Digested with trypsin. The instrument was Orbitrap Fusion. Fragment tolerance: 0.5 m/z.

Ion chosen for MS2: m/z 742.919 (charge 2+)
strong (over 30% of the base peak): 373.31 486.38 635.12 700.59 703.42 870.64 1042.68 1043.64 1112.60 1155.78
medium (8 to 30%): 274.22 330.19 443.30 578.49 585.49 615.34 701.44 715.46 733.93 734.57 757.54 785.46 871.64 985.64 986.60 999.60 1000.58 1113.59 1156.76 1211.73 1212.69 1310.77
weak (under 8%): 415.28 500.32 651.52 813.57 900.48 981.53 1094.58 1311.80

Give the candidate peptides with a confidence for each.
- SEIIGDGLDVLVVR (confident)

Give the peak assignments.
274.22 y2; 373.31 y3; 486.38 y4; 585.49 y5; 700.59 y6; 813.57 y7; 870.64 y8; 985.64 y9; 1042.68 y10; 1155.78 y11; 578.49 y11^2; 635.12 y12^2; 330.19 b3; 443.30 b4; 500.32 b5; 615.34 b6; 785.46 b8; 900.48 b9; 999.60 b10; 1112.60 b11; 1211.73 b12; 1310.77 b13; 981.53 b10-18; 1094.58 b11-18; 415.28 a4; 733.93 prec-18^2; 701.44 y6 iso1; 871.64 y8 iso1; 986.60 y9 iso1; 1000.58 b10 iso1; 1043.64 y10 iso1; 1113.59 b11 iso1; 1156.76 y11 iso1; 1212.69 b12 iso1; 1311.80 b13 iso1

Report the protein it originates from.
3-isopropylmalate dehydrogenase (leuB, A0ABT5UT81), residues 122 to 135.

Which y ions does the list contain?
y2, y3, y4, y5, y6, y7, y8, y9, y10, y11 and y12.

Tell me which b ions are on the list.
b3, b4, b5, b6, b8, b9, b10, b11, b12 and b13.

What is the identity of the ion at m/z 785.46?
The signal at m/z 785.46 corresponds to b8, namely the first 8 residues (SEIIGDGL), charge 1+.